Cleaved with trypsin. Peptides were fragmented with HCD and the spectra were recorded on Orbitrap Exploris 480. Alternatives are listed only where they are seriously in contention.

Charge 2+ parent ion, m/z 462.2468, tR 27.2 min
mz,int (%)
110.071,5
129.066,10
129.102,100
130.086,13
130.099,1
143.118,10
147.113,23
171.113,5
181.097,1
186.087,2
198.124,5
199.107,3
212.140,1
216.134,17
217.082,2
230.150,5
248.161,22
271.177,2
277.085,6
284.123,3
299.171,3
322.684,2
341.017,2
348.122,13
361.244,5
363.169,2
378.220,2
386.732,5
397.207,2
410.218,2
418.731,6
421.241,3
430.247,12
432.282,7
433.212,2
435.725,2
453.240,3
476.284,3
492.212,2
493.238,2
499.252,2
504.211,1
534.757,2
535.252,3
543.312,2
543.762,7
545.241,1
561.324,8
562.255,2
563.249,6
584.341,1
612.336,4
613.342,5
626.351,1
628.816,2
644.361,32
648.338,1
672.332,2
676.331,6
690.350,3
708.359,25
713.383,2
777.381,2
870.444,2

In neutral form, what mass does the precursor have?
The value is 922.479 Da, the product of (m/z − 1.00728) and 2.

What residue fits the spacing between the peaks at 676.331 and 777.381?
They sit 101.050 apart, and that matches threonine (T) (residue mass 101.048).

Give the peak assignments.
ion	m/z
y1	147.113
y2	248.161
y3	361.244
y4	432.282
y5	561.324
y6	708.359
y7++	418.731
b2	216.134
b3	363.169
b4	492.212
b5	563.249
b6	676.331
b7	777.381
y1-H2O	129.102
y1-NH3	130.086
y2-H2O	230.150
y5-H2O	543.312
y6-CH4SO	644.361
y6-H2O	690.350
y7-CH4SO++	386.732
y7-NH3++	410.218
b2-H2O	198.124
b2-NH3	199.107
b5-CH4SO	499.252
b5-H2O	545.241
b6-CH4SO	612.336
b7-CH4SO	713.383
a5	535.252
a6	648.338
parent-CH4SO++	430.247
parent-H2O++	453.240
internal-M[+15.9949]EA	348.122

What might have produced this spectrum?
SKM[+15.9949]EAITK 99%
Probably mixed in: GAGLTDEQHSNKK, 3+, precursor 462.23. Ions: b2 129.066, b3 186.087, b4 299.171, y4 476.284, y5 613.342, y7 870.444